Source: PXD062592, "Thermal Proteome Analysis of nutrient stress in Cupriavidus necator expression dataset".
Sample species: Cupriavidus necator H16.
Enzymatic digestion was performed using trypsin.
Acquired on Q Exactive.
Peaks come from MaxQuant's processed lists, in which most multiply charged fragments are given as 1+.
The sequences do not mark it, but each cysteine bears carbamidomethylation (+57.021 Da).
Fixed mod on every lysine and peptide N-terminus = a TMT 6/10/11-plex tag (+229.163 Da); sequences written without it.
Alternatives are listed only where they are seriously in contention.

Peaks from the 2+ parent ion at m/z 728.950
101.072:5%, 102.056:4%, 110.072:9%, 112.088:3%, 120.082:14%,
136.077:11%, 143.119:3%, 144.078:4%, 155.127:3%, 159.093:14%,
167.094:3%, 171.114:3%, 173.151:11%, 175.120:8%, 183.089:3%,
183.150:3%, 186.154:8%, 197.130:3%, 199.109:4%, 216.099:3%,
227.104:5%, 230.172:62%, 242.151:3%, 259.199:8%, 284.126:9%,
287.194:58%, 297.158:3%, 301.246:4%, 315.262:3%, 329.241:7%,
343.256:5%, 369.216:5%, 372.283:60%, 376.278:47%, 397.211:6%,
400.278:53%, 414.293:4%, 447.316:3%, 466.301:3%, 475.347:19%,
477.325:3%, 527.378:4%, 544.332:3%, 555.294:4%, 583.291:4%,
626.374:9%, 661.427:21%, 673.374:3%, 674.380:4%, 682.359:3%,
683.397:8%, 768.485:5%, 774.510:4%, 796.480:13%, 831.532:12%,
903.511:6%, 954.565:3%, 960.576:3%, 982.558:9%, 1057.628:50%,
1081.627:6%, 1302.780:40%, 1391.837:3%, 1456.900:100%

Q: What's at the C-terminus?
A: K = lysine.

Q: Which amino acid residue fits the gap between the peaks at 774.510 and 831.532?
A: The difference is 57.022, which corresponds to glycine (G), residue mass 57.021.

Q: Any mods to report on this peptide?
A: No reportable modification.

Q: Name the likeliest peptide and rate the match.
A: GIPEGLWVK
Conf.: 99%

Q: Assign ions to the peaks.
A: 102.056 is imm E, 143.119 is int GL-CO, 159.093 is imm W, 171.114 is int GL, 199.109 is int PE-CO, 227.104 is int PE, 230.172 is intact tag, 259.199 is a1, 284.126 is int PEG, 287.194 is b1, 372.283 is a2, 376.278 is y1, 397.211 is int IPEG, 400.278 is b2, 475.347 is y2, 583.291 is int PEGLW, 626.374 is b4, 661.427 is y3, 682.359 is int PEGLWV, 683.397 is b5, 768.485 is a6, 774.510 is y4, 796.480 is b6, 831.532 is y5, 954.565 is a7, 960.576 is y6, 982.558 is b7, 1057.628 is y7, 1081.627 is b8, 1456.900 is precursor

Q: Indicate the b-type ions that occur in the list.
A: b1, b2, b4, b5, b6, b7 and b8.